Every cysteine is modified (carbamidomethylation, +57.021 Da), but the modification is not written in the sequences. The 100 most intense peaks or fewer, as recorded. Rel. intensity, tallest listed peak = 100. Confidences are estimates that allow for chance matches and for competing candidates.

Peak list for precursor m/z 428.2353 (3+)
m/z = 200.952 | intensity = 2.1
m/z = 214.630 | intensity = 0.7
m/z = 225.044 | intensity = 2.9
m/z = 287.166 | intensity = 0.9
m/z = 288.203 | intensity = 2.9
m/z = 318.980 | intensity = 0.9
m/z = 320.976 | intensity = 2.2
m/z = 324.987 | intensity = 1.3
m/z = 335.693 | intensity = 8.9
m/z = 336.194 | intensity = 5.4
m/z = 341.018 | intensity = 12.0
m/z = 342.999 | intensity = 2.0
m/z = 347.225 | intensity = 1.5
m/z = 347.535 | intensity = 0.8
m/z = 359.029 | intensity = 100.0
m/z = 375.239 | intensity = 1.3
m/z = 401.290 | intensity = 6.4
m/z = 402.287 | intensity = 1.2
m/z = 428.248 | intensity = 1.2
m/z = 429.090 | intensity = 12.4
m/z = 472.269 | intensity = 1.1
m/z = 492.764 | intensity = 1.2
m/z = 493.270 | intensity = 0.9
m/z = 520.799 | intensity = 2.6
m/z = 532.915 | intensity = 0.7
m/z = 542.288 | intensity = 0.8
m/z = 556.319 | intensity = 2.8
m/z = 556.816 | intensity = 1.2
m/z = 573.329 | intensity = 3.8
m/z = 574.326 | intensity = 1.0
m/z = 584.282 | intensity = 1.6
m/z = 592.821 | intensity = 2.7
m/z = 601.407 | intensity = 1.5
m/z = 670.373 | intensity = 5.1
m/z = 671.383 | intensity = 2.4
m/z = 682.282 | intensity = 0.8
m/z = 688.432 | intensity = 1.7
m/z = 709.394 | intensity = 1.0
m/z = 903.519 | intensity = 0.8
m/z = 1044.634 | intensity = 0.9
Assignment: NQHSQSK(lac)LLR
ID confidence: 0.40
Alternative assignments: another sequence or form [0.60]
Ions assigned:
ion	m/z
y(2)	288.203
y(3)	401.290
y(4)	601.407
y(5)	688.432
y(7)	903.519
y(8) 2+	520.799
y(8) 3+	347.535
b(6)	682.282

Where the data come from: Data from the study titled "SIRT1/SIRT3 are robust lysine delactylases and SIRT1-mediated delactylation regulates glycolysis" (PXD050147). This one is from Homo sapiens. Recorded for this sample: strain: HepG2; material: cells; health: hepatoblastoma; genotype: wild type; extract: lysine lactylation peptide enrichment (pan anti-Kla). Digestion: trypsin. Fragment spectra were generated by HCD and measured on Q Exactive HF.